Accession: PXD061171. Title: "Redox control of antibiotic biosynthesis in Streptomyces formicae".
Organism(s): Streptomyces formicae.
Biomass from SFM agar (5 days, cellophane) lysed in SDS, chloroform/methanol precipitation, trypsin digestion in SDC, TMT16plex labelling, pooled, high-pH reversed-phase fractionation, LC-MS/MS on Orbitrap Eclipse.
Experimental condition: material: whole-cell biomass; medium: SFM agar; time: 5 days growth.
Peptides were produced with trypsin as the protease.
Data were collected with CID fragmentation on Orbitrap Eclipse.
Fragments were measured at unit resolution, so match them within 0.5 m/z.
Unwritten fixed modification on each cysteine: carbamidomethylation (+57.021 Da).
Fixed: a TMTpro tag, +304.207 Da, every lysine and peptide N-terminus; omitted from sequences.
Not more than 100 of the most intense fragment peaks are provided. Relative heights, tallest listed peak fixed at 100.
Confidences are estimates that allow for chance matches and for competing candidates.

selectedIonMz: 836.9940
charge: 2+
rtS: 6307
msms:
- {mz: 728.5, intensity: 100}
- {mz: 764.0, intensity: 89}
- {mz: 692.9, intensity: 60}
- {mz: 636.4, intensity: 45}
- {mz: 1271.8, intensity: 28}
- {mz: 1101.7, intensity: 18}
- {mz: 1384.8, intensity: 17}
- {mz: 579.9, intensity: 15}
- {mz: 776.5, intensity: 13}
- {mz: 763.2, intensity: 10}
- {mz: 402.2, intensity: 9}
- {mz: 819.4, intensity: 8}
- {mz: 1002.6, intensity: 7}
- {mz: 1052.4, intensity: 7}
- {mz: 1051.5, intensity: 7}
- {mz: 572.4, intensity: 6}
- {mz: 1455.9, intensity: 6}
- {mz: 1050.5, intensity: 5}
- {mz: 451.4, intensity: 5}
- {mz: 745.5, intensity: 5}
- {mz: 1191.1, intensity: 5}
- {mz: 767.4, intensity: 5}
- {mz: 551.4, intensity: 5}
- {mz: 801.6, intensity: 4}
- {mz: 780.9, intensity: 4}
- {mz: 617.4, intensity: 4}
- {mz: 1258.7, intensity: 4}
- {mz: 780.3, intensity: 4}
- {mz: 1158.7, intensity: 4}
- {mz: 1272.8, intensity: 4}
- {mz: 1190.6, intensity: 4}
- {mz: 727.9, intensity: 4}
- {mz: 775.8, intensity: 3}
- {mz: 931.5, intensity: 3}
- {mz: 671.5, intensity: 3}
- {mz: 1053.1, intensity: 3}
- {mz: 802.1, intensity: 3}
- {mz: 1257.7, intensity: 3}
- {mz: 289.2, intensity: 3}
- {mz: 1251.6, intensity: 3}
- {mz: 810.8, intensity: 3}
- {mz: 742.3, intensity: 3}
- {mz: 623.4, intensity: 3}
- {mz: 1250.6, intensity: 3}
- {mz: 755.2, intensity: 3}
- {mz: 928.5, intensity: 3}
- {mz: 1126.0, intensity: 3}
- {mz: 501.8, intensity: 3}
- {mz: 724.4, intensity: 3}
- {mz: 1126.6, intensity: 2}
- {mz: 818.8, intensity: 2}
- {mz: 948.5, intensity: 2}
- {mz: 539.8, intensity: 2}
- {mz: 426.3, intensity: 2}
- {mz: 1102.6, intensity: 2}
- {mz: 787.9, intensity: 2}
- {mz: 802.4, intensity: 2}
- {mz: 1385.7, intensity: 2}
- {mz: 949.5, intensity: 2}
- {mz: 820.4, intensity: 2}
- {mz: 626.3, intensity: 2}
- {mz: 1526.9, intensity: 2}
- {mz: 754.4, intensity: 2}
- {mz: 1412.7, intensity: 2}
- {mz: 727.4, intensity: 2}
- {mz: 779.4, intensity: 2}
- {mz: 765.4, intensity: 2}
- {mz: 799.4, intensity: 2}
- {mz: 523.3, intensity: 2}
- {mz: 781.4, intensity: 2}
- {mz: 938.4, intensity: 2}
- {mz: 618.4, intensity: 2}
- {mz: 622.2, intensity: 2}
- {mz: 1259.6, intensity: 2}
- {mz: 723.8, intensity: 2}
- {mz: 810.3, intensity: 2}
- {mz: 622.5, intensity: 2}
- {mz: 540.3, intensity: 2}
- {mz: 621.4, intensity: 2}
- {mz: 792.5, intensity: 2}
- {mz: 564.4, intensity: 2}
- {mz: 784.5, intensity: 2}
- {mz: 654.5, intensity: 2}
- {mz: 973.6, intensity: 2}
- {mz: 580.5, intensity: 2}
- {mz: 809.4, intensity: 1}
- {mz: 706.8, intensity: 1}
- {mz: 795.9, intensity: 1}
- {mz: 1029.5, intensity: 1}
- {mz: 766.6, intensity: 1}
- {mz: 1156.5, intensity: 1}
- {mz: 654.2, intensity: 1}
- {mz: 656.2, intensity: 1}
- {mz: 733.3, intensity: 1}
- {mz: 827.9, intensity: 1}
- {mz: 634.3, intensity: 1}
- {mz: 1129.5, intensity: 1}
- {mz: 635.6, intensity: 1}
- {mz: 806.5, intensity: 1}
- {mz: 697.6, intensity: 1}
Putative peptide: LVDIGEAVGIIAAQ [90%]
Calculated monoisotopic mass: 1671.9732 Da
Precursor mass error: +0.2 ppm
Explained intensity: 20%
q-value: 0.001
Protein's organism: Streptomyces formicae
Precursor neutral mass: 1671.973 Da
Termini: one end was not made by the enzyme
Residues whose order the peaks leave open: L1-I4
Assigned peaks:
  289.2 y3
  402.2 y4
  572.4 y6
  671.5 y7
  727.4 b4-H2O
  745.5 b4
  802.4 b5
  928.5 y10
  931.5 b6
  1002.6 b7
  1101.7 b8
  1102.6 b8 isotope
  1158.7 b9
  1271.8 b10
  1272.8 b10 isotope
  1384.8 b11
  1385.7 b11 isotope
  1455.9 b12
  1526.9 b13